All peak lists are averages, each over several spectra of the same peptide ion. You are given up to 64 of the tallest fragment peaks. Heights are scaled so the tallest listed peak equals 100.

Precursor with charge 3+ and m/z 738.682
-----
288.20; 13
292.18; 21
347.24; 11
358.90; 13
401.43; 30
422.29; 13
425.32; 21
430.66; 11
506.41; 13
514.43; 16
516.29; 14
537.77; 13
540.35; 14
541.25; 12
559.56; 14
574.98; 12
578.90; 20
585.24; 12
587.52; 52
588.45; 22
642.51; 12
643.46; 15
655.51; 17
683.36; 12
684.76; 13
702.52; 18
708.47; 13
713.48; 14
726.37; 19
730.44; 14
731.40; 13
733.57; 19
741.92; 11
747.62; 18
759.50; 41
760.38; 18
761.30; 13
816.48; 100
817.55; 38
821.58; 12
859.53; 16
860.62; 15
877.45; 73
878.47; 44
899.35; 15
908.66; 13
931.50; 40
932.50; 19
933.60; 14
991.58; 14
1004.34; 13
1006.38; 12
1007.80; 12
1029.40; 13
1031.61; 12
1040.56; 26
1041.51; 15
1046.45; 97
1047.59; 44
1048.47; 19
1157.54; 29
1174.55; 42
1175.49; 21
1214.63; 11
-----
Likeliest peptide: KQTSLN[Deamidated]GFYQDN[Deamidated]GGDADLLR (prob. 99%)
PTMs: deamidation on N6 and deamidation on N12
Chemical formula: C94H144N26O36
Calculated monoisotopic mass: 2213.0237 Da
Intensity explained: 61%
Bonds covered: 12 of 19
Peak identities: 816.48 -> y8; 1046.45 -> y10; 877.45 -> b8; 587.52 -> y5; 878.47 -> b8 iso1; 1047.59 -> y10 iso1; 1174.55 -> y11; 759.50 -> y7; 931.50 -> y9; 817.55 -> y8 iso1; 401.43 -> y3; 1157.54 -> y11-NH3; 1040.56 -> b9; 588.45 -> y5 iso1; 1175.49 -> y11 iso1; 932.50 -> y9 iso1; 702.52 -> y6; 760.38 -> y7 iso1; 859.53 -> b8-H2O; 1041.51 -> b9 iso1; 540.35 -> b5-H2O; 730.44 -> b7; 516.29 -> y4; 288.20 -> y2; 642.51 -> b11²⁺

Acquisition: Organism of origin: Escherichia coli. Fragmentation method: HCD. Fragment masses are of low resolution, good to about 0.5 m/z.